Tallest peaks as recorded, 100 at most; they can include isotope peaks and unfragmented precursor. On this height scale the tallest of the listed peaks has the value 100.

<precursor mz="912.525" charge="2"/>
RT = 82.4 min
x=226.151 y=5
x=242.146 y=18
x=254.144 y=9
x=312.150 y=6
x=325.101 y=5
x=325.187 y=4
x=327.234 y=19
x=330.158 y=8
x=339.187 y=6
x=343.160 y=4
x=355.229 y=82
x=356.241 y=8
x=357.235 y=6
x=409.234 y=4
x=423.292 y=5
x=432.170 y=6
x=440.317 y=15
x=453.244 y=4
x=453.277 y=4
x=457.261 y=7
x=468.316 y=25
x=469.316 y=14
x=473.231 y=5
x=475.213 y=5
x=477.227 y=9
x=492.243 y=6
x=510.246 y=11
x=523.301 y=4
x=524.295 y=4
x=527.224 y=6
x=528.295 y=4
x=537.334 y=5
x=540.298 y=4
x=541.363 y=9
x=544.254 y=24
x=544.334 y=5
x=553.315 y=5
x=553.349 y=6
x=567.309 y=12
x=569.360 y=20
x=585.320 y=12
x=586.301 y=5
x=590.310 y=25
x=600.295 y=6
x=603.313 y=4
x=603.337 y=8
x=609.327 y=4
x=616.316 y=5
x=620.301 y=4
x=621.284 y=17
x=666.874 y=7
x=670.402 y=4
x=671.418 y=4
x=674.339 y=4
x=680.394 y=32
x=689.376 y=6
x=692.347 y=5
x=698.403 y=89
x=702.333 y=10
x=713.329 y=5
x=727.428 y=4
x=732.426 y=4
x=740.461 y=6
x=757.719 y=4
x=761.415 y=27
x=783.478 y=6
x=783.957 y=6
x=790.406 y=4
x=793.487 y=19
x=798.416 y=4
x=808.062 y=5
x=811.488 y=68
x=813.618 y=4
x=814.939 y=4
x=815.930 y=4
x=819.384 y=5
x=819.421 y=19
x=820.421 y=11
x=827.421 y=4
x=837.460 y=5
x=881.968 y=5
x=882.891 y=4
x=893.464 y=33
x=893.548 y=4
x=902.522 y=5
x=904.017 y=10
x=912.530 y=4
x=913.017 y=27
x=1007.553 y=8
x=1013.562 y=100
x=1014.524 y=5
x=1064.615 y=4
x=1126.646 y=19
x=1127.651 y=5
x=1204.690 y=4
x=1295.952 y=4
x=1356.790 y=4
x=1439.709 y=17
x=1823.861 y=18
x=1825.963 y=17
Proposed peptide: GLAIITEIPGVAVINDTK
Confidence: 99%
Mods: none
Calculated monoisotopic mass: 1823.0404 Da
Backbone bonds with an ion: 10 of 17
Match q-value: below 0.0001
Neutral mass: 1823.035 Da
Fragment annotation:
1013.562: y10
698.403: b7
355.229: b4
811.488: b8
680.394: b7-H2O
590.310: y5
468.316: b5
569.360: b6
327.234: a4
1126.646: y11
793.487: b8-H2O
242.146: b3
440.317: a5
469.316: b5 M+1
904.017: parent-NH3 2+
477.227: y4
541.363: a6
457.261: int(IITE)
689.376: y6
537.334: int(PGVAVI)
1127.651: y11 M+1
1064.615: b11
325.187: int(PGVA)
343.160: int(IND)
Probably co-isolated: DLTYQVVLGEYNLAVK/2 at m/z 912.98, with b5 621.284, b7 819.421, y8 893.464, y11 1204.690

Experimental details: Peptides were generated by digestion with trypsin.